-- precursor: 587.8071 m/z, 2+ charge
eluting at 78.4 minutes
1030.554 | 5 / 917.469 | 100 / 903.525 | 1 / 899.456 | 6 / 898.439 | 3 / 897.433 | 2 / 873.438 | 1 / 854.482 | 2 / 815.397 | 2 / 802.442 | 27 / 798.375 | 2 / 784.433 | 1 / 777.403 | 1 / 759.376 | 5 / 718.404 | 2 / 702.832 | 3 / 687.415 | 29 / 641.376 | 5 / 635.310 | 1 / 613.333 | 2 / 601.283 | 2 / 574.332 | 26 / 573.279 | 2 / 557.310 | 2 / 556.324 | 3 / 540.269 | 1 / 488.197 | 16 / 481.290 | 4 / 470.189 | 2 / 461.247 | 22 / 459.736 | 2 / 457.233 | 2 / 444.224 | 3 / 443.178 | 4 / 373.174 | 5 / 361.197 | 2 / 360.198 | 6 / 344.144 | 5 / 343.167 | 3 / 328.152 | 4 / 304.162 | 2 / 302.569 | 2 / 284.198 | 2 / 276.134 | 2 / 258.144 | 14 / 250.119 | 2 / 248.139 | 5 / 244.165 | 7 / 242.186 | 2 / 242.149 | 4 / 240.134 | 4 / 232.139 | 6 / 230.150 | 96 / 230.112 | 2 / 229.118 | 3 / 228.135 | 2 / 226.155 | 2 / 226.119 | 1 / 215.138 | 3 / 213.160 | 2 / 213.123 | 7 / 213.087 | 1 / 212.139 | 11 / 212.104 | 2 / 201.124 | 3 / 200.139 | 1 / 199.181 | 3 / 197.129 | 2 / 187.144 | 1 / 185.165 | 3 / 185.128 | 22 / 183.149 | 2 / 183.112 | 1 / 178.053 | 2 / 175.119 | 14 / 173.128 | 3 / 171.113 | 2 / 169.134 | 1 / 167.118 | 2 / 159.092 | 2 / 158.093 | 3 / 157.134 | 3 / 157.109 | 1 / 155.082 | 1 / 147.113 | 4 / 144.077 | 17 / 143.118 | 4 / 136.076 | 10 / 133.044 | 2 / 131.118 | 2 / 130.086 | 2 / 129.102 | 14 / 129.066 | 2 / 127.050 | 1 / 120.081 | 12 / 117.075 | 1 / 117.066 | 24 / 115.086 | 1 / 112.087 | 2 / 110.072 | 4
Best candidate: [Carbamidomethyl]-SIDDLLTQGR [probable]
Chemical formula: C48H83N15O19
Monoisotopic mass: 1173.5990 Da
Bonds covered: 9 of 9
Organism: Tenebrio molitor
Assigned peaks: 917.469 y8; 230.150 a2; 687.415 y6; 802.442 y7; 574.332 y5; 117.066 a1; 461.247 y4; 488.197 b4; 258.144 b2; 175.119 y1; 360.198 y3; 899.456 y8-H2O; 232.139 y2; 373.174 b3; 1030.554 y9; 344.144 int. IDD; 240.134 b2-H2O; 201.124 int. ID-CO; 556.324 y5-H2O; 215.138 int. LT; 444.224 y4-NH3; 158.093 y1-NH3; 229.118 int. ID; 197.129 int. LT-H2O; 557.310 y5-NH3; 601.283 b5; 470.189 b4-H2O; 230.112 int. TQ; 457.233 int. IDDL; 112.087 imm R-NH3; 212.104 int. TQ-H2O; 784.433 y7-H2O; 187.144 int. LT-CO; 157.109 y1-H2O

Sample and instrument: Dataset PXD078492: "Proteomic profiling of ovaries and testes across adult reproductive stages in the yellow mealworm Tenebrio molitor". The sample comes from Tenebrio molitor. Experimental condition: material: ovary; time: 1 days post-eclosion. The proteins underwent trypsin digestion. Fragment spectra were generated by HCD and measured on Q Exactive HF.